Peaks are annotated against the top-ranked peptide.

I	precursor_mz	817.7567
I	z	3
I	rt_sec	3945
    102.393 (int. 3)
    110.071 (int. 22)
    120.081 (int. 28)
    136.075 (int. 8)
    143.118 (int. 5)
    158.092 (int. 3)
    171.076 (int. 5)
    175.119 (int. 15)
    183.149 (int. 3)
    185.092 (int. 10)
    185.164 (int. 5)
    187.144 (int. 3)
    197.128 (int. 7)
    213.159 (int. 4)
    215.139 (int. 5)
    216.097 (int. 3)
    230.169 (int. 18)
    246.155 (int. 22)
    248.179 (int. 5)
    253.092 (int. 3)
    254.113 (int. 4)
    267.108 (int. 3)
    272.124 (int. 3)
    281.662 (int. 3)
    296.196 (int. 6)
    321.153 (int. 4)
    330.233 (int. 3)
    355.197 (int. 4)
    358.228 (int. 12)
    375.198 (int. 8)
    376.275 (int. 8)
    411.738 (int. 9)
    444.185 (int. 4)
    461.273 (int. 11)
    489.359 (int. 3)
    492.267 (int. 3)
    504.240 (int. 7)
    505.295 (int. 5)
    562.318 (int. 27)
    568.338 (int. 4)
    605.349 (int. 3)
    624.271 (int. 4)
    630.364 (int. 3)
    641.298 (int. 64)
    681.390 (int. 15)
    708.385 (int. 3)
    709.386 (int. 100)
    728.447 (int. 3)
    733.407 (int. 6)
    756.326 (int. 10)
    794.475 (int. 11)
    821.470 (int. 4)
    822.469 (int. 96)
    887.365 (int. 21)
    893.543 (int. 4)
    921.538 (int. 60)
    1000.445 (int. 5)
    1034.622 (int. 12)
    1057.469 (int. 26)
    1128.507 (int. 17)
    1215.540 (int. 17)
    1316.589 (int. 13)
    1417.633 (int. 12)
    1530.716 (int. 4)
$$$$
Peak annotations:
* 175.119 = y1
* 246.155 = y2
* 375.198 = y3
* 504.240 = y4
* 641.298 = y5
* 321.153 = y5^2
* 756.326 = y6
* 887.365 = y7
* 444.185 = y7^2
* 1000.445 = y8
* 1057.469 = y9
* 1128.507 = y10
* 1215.540 = y11
* 1316.589 = y12
* 1417.633 = y13
* 1530.716 = y14
* 358.228 = b1
* 505.295 = b2
* 562.318 = b3
* 709.386 = b4
* 822.469 = b5
* 921.538 = b6
* 1034.622 = b7
* 158.092 = y1-NH3
* 624.271 = y5-NH3
* 330.233 = a1
* 681.390 = a4
* 794.475 = a5
* 893.543 = a6
* 185.164 = IV-CO internal
* 187.144 = LT-CO internal
* 197.128 = LT-H2O internal
* 213.159 = IV internal
* 215.139 = LT internal
* 216.097 = SAG internal
* 253.092 = DH internal
* 267.108 = HE internal
* 110.071 = H immonium
* 120.081 = F immonium
* 230.169 = whole tag
Candidate: [+229.1629]-QFGFIVLTTSAGIMDHEEAR, very high
Calculated mass: 2450.2467 Da
Bond coverage: 19 of 19
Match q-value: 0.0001
Species: Homo sapiens
Observed mass: 2450.248 Da
Residues whose order the peaks leave open: none

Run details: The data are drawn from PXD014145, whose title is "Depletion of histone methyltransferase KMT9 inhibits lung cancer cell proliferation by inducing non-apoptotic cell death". Species: Homo sapiens. The study asks what the histone methyltransferase KMT9 does in lung cancer cells. A549 lung adenocarcinoma cells were transfected with control siRNA or siRNA against KMT9alpha (4 replicates each), and proteomes were compared by TMT multiplexing alongside RNA-Seq and functional assays. Sample details: strain: A549; material: cells; time: 3 days after transfection; medium: DMEM with 10% fetal calf serum; mixed conditions: siControl and siKMT9alpha knock-down, 4 replicates each. Peptides were produced with trypsin as the protease. Instrument: Q Exactive, HCD.